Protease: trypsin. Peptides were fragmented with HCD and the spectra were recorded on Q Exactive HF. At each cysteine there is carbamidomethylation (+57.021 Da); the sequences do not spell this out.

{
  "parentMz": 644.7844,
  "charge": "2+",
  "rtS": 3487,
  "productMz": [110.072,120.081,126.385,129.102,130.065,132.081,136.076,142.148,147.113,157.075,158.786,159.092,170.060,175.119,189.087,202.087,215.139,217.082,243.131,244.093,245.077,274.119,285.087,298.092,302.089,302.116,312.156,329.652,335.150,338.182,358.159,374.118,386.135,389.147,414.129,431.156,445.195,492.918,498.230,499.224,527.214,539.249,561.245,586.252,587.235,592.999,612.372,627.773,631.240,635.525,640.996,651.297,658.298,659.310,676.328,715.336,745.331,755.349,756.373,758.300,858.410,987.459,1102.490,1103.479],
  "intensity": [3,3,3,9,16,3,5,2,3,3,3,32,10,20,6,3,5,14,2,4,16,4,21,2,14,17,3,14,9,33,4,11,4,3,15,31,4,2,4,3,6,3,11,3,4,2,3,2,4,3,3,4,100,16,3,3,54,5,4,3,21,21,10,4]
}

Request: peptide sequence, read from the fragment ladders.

The neutral mass of the precursor (m/z 644.7844, 2+) is 1287.554 Da.

For the y series, read from the C-terminus and start from water plus a proton (19.018):
y1 175.119: +156.101 = R
y2 335.150: +160.031 = C(+57.02)
y4 561.245: +226.095 = possibly E + P
y5 658.298: +97.053 = P
y6 745.331: +87.033 = S
y7 858.410: +113.079 = L/I
y8 987.459: +129.049 = E
y9 1102.490: +115.031 = D
Beyond the last y ion, up to the whole peptide (MH+): 186.07 = W

The b-ion series, read from the N-terminus, with a start of 1.007 (one proton):
b2 302.116: +301.109 = possibly D + W
b3 431.156: +129.040 = E

Together the steps give WDELSP[226.095 Da]CR, with each open stretch written as its mass. Each L may be isoleucine.

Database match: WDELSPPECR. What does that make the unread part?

- PE: calculated 226.095, observed 226.095
Peptide mass: 1287.555 Da (calculated).

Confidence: 0.99
Explained peaks: 159.09 is W immonium; 175.12 is y1; 217.08 is DE-CO internal; 245.08 is DE internal; 274.12 is a2; 302.12 is b2; 329.65 is y5 2+; 335.15 is y2; 358.16 is DEL internal; 431.16 is b3; 445.20 is DELS internal; 561.25 is y4; 658.30 is y5; 745.33 is y6; 858.41 is y7; 987.46 is y8; 1102.49 is y9